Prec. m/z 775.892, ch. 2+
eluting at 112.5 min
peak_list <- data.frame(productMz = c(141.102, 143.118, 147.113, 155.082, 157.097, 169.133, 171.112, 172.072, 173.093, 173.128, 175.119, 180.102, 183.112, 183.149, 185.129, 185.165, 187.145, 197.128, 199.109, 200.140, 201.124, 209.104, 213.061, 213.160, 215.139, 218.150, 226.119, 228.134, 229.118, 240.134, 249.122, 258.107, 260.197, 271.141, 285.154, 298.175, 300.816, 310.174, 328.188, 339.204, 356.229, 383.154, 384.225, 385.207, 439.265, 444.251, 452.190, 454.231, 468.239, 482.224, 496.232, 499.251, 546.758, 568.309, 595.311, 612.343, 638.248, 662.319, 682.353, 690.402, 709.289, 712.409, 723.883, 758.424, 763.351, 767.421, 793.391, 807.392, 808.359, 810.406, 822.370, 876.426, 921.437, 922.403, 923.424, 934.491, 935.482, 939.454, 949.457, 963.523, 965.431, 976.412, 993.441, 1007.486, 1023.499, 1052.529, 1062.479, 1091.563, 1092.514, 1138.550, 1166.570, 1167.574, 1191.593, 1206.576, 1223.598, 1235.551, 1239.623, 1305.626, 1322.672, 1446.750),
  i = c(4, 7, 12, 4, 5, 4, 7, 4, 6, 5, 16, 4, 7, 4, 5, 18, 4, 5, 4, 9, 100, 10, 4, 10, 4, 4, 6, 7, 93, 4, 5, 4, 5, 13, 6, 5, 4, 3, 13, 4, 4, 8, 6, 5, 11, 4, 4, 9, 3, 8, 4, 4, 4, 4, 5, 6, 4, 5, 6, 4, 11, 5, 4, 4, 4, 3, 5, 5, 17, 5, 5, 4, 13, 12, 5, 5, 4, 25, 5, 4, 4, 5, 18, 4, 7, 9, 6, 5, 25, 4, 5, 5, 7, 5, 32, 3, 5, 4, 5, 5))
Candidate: DLVGNIEQNEHAVI
Confidence: high
PTMs: none
Elemental formula: C66H107N19O24
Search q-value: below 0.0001
Neutral mass: 1549.769 Da
Order taken from the database: D1-L2, H11-I14
Peak identities:
439.265 → y4
568.309 → y5
682.353 → y6
810.406 → y7
939.454 → y8
1052.529 → y9
1166.570 → y10
1223.598 → y11
1322.672 → y12
229.118 → b2
328.188 → b3
385.207 → b4
499.251 → b5
612.343 → b6
213.160 → y2-H2O
793.391 → y7-NH3
921.437 → y8-H2O
1206.576 → y11-NH3
1305.626 → y12-NH3
310.174 → b3-H2O
482.224 → b5-NH3
595.311 → b6-NH3
201.124 → a2
143.118 → internal AV-CO
157.097 → internal VG
171.112 → internal AV
172.072 → internal GN
200.140 → internal NI-CO
209.104 → internal HA
228.134 → internal NI
258.107 → internal EQ
271.141 → internal VGN
285.154 → internal GNI
384.225 → internal LVGN
452.190 → internal NEHA
1167.574 → y10 13C

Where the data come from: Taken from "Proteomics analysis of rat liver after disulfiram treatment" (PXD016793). Derived from Rattus norvegicus. The digestion used trypsin. Note that the data were acquired on Q Exactive with HCD fragmentation.